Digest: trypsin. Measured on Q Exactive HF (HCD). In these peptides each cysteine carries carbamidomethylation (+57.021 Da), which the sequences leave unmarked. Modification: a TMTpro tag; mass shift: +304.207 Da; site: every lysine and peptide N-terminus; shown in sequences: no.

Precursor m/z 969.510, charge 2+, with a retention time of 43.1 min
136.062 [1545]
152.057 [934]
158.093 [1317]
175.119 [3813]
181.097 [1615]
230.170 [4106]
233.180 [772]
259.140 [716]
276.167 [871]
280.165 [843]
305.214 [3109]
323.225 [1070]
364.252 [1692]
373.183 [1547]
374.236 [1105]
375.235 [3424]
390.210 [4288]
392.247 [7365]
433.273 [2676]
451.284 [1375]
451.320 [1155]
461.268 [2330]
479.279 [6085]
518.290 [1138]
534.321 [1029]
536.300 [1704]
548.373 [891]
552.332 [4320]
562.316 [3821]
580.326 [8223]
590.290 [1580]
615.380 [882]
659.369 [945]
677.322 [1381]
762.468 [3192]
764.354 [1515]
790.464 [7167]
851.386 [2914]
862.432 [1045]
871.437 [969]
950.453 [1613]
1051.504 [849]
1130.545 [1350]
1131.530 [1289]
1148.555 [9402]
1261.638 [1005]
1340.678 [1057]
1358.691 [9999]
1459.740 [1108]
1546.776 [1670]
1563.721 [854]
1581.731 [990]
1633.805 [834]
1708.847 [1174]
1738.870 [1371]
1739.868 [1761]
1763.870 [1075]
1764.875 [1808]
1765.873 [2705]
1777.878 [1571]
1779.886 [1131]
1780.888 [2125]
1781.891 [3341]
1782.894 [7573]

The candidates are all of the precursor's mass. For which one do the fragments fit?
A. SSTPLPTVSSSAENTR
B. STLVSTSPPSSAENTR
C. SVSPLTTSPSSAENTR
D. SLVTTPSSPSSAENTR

Pick A, SSTPLPTVSSSAENTR.

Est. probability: 99%
Explained peaks: 158.09 y1-NH3; 175.12 y1; 259.14 y2-NH3; 276.17 y2; 305.21 whole tag; 364.25 a1; 373.18 y3-NH3; 390.21 y3; 392.25 b1; 451.28 a2; 461.27 b2-H2O; 479.28 b2; 552.33 a3; 562.32 b3-H2O; 580.33 b3; 590.29 y5; 659.37 b4-H2O; 677.32 y6; 762.47 a5; 764.35 y7; 790.46 b5; 851.39 y8; 950.45 y9; 1051.50 y10; 1130.55 y11-H2O; 1131.53 y11-NH3; 1148.56 y11; 1261.64 y12; 1340.68 y13-H2O; 1358.69 y13; 1459.74 y14; 1546.78 y15